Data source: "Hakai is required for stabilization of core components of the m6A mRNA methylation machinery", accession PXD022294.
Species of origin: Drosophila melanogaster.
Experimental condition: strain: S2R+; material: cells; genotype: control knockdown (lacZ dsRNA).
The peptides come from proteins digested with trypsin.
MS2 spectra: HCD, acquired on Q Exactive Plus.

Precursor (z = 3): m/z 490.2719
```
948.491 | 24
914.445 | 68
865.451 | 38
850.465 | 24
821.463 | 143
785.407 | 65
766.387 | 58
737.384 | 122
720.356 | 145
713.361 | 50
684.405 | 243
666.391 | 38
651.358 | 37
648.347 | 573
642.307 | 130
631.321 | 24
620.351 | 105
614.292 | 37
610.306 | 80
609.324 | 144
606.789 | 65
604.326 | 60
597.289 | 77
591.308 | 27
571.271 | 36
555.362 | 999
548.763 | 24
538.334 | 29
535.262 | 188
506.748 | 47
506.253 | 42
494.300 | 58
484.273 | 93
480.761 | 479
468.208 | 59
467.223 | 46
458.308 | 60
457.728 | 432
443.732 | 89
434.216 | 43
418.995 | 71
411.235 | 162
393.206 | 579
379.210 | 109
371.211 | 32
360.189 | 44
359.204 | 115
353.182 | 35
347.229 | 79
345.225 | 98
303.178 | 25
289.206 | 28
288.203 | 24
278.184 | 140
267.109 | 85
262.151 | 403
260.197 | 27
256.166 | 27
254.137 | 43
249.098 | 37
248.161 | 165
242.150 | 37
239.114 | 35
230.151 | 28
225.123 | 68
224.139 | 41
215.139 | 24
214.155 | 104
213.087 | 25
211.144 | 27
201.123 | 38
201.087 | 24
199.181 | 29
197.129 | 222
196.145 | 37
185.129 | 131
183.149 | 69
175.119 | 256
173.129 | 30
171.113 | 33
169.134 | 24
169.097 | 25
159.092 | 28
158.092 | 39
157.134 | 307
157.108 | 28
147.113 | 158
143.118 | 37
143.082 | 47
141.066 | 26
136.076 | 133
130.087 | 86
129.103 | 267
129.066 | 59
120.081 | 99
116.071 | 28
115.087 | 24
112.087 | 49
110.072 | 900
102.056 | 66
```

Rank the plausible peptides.
1) RYNTLHEPLGIR (99%)

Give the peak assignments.
y1	175.119
y2	288.203
y3	345.225
y4	458.308
y5	555.362
y5²⁺	278.184
y6	684.405
y7	821.463
y7²⁺	411.235
b3	434.216
b4	535.262
b5	648.347
b6	785.407
b6²⁺	393.206
b7	914.445
b7²⁺	457.728
b8²⁺	506.253
b10²⁺	591.308
y1-H2O	157.108
y1-NH3	158.092
y5-NH3	538.334
y6-H2O	666.391
b5-NH3	631.321
a5	620.351
precursor-H2O³⁺	484.273
internal LG-CO	143.118
internal LG	171.113
internal PL-CO	183.149
internal TL-H2O	197.129
internal PL	211.144
internal TL	215.139
internal HE-CO	239.114
internal HE-H2O	249.098
internal HE	267.109
Imm-E	102.056
Imm-H	110.072
Imm-R-NH3	112.087
Imm-Y	136.076

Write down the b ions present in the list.
b3, b4, b5, b6, b7, b8 and b10.

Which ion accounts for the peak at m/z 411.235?
m/z 411.235 is labelled y7²⁺, which refers to the last 7 residues (HEPLGIR), charge 2+.

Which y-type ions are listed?
y1, y2, y3, y4, y5, y6 and y7.